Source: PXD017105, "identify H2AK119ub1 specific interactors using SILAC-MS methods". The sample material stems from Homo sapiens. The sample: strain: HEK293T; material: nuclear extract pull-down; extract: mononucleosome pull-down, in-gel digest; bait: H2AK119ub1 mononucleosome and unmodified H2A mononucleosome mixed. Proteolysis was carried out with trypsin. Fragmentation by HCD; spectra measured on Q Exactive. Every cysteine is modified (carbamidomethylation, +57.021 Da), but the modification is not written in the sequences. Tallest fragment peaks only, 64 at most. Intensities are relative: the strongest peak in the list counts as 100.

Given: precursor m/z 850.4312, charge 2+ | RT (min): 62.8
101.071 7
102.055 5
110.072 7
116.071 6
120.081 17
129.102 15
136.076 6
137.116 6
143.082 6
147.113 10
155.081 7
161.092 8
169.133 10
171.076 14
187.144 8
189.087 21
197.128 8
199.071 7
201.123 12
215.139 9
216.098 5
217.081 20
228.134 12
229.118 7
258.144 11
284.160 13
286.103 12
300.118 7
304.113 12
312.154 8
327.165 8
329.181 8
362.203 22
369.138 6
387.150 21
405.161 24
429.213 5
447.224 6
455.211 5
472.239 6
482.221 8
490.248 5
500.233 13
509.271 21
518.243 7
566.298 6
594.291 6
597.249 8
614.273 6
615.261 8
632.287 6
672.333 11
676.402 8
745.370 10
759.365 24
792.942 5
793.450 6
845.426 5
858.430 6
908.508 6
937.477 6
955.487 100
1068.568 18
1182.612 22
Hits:
- STDTLNLPVSYFSQK: 99%
Elemental formula: C76H118N18O26
Precursor mass error: +0.8 ppm
Share of listed intensity explained: 79%
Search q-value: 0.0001
Protein's organism: Homo sapiens
Measured neutral mass: 1698.848 Da
Order not shown by the fragments: S1-T2, S13-Q14
Labelled peaks: y1+ at 147.113; y3+ at 362.203; y4+ at 509.271; y5+ at 672.333; y6+ at 759.365; y7+ at 858.430; y8+ at 955.487; y9+ at 1068.568; y10+ at 1182.612; b2+ at 189.087; b3+ at 304.113; b4+ at 405.161; b5+ at 518.243; b6+ at 632.287; b7+ at 745.370; y1-H2O+ at 129.102; y2-NH3+ at 258.144; y8-H2O+ at 937.477; b2-H2O+ at 171.076; b3-H2O+ at 286.103; b4-H2O+ at 387.150; b5-H2O+ at 500.233; b6-H2O+ at 614.273; b6-NH3+ at 615.261; a2+ at 161.092; a5+ at 490.248; internal PV-CO at 169.133; internal TL-CO at 187.144; internal PV at 197.128; internal TD-H2O at 199.071; internal TL at 215.139; internal SQ at 216.098; internal TD at 217.081; internal LN at 228.134; internal PVS at 284.160; internal TLN at 329.181; internal PVSY at 447.224; internal PVSYF at 594.291; imm. Q at 101.071; imm. F at 120.081; imm. Y at 136.076